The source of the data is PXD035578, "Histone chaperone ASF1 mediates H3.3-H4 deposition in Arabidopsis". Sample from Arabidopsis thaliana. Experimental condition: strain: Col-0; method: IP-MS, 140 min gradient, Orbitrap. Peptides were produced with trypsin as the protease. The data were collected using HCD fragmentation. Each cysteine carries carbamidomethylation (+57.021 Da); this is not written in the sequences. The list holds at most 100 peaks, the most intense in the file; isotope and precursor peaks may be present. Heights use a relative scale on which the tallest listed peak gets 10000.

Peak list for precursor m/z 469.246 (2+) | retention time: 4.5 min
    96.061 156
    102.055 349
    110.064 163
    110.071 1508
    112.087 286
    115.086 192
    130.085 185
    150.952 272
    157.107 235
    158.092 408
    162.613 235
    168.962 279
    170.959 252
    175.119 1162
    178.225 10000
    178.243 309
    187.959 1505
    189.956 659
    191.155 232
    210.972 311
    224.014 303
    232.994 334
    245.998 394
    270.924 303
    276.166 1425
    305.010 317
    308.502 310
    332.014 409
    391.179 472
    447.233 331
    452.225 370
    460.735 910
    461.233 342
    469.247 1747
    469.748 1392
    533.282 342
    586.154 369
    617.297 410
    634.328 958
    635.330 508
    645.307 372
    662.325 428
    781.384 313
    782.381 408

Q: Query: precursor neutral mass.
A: The calculation (m/z − 1.00728) × 2 returns 936.477 Da.

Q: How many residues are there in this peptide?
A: A total of 7 residues.

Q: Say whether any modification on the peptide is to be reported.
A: No, none to report.

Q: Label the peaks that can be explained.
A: {"175.119": "y1", "276.166": "y2", "781.384": "y6", "533.282": "b4", "662.325": "b5", "157.107": "y1-H2O", "158.092": "y1-NH3", "634.328": "a5", "460.735": "p-NH3(2+)", "469.247": "p(2+)", "102.055": "immonium E", "112.087": "immonium R-NH3", "461.233": "p-NH3(2+) isotope", "469.748": "p(2+) isotope", "635.330": "a5 isotope"}

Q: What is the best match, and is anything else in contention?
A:
  RFTQETR - 98%